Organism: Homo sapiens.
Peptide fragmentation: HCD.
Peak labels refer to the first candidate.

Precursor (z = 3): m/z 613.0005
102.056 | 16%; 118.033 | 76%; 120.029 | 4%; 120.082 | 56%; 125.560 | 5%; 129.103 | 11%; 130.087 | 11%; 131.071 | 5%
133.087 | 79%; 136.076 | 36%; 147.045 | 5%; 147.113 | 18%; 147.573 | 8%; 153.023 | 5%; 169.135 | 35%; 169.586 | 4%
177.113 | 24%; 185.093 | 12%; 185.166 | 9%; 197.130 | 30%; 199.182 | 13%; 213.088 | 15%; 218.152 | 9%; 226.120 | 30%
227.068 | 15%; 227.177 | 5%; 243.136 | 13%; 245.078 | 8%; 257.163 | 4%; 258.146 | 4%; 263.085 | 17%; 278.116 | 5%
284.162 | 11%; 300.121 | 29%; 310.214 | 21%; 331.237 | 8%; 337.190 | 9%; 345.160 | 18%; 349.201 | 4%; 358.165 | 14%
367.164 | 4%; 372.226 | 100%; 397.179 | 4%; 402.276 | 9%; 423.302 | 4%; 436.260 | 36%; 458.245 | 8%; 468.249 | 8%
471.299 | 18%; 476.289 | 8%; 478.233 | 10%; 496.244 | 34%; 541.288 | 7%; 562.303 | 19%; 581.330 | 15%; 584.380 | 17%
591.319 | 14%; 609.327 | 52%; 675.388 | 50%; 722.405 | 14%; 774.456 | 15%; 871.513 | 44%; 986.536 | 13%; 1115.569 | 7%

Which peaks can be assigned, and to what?
147.113: y1
218.152: y2
331.237: y3
402.276: y4
562.303: y5
675.388: y6
774.456: y7
871.513: y8
436.260: y8²⁺
986.536: y9
1115.569: y10
213.088: b2
300.121: b3
397.179: b4
496.244: b5
609.327: b6
722.405: b7
129.103: y1-H2O
130.087: y1-NH3
478.233: b5-H2O
591.319: b6-H2O
185.093: a2
468.249: a5
581.330: a6
284.162: int. SPV
310.214: int. PVL
345.160: int. LC[+57.0215]A
358.165: int. LED
423.302: int. PVLL
458.245: int. LC[+57.0215]AL
102.056: immonium E

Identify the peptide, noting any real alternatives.
PN[+0.9840]SPVLLEDPVLC[+57.0215]ALAK - 99%

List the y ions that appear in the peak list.
y1, y2, y3, y4, y5, y6, y7, y8, y9 and y10.

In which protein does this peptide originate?
Aldo-keto reductase family 1 member C1 (AKR1C1, Q04828), residues 230 to 246; it is shared, with other genes numbering 3.

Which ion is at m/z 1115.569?
The ion at m/z 1115.569 is y10, corresponding to the last 10 residues (EDPVLCALAK), charge 1+.

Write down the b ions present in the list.
b2, b3, b4, b5, b6 and b7.